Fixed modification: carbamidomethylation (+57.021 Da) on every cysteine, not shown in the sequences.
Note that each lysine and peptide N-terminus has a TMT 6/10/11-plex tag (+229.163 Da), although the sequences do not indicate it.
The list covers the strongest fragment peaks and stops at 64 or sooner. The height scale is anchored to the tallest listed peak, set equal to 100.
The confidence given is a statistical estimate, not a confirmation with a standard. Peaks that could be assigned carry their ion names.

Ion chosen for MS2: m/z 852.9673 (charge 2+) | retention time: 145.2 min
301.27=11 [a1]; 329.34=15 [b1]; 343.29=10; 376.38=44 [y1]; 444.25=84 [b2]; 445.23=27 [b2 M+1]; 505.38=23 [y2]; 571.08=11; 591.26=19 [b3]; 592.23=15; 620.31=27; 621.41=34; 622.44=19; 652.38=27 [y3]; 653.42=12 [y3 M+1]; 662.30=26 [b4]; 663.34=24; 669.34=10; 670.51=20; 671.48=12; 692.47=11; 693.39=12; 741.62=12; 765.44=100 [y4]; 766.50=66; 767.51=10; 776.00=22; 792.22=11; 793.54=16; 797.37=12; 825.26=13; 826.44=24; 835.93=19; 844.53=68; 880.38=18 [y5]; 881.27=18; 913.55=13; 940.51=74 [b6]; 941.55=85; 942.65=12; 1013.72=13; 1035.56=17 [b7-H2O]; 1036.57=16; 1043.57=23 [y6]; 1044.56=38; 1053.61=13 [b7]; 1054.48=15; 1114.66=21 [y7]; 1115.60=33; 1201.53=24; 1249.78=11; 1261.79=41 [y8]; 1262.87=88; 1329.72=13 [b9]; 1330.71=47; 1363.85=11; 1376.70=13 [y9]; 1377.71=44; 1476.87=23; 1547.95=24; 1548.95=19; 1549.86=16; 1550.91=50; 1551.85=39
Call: VDFAYDLFEK (high)
Modified residues: only the fixed ones
Formula: C76[13C]8H123N13[15N]2O22
Precursor mass error: +1.4 ppm
Share of listed intensity explained: 36%
Cleavages seen: 9 of 9
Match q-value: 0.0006
From protein: 60S ribosomal protein L3 (PAPYR_9099, A0ABQ8UBZ4)
Residues: 187-196
Protein's organism: Paratrimastix pyriformis
Precursor neutral mass: 1703.920 Da

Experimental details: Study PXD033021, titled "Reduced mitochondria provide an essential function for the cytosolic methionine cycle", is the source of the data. In terms of species, the sample is from Paratrimastix pyriformis. Conditions of this sample: material: cells; tmt channels: differential centrifugation subcellular fractions (LOPIT). Proteins were subjected to digestion with trypsin. Instrument used: Orbitrap Fusion. Fragmentation used: CID. Fragments were measured at unit resolution, so match them within 0.5 m/z.